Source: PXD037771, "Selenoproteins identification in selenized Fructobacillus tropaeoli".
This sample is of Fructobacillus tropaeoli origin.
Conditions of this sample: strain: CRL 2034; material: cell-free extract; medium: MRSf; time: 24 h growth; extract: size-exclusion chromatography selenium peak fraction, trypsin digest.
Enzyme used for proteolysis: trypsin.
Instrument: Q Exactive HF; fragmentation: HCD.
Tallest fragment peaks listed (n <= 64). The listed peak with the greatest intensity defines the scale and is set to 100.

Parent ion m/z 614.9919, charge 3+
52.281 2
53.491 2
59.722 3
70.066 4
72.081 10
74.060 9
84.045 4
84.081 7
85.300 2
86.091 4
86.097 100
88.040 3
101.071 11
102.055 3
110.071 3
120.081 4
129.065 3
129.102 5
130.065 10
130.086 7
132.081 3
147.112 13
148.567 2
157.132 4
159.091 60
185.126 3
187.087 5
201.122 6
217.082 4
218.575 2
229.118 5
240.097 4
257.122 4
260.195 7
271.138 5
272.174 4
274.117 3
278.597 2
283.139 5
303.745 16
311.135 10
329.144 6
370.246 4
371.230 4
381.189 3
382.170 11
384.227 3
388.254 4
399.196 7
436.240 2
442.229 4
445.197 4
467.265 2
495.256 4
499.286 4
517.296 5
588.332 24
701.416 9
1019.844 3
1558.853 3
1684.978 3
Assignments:
y1 +K 147.112
y1(2+) 74.060
y2 +I 260.195
y3 +Q 388.254
y4 +E 517.296
y5 +A 588.332
y6 +L 701.416
b3 +QGA 257.122
b5 +AA 399.196
y1-H2O 129.102
y1-NH3 130.086
y3-H2O 370.246
y3-NH3 371.230
y4-H2O 499.286
b3-NH3 240.097
b4-NH3 311.135
b5-H2O 381.189
b5-NH3 382.170
b6-NH3 495.256
a1 101.071
int(GA) 129.065
int(AL-CO) 157.132
int(AL) 185.126
int(DL-CO) 201.122
int(TD) 217.082
int(DL) 229.118
int(GAAA) 271.138
int(AEQ) 329.144
int(LAEQ) 442.229
imm(E-H2O) 84.045
imm(K-NH3) 84.081
imm(L/I) 86.097
imm(D) 88.040
imm(E) 102.055
imm(W) 159.091
Top candidate: QGAAALTDLDWLAEQIK
Reliability: 99%
Modified residues: none | Formula: C82H131N21O27 | Mass error: +0.8 ppm | Bond coverage: 8 of 16 | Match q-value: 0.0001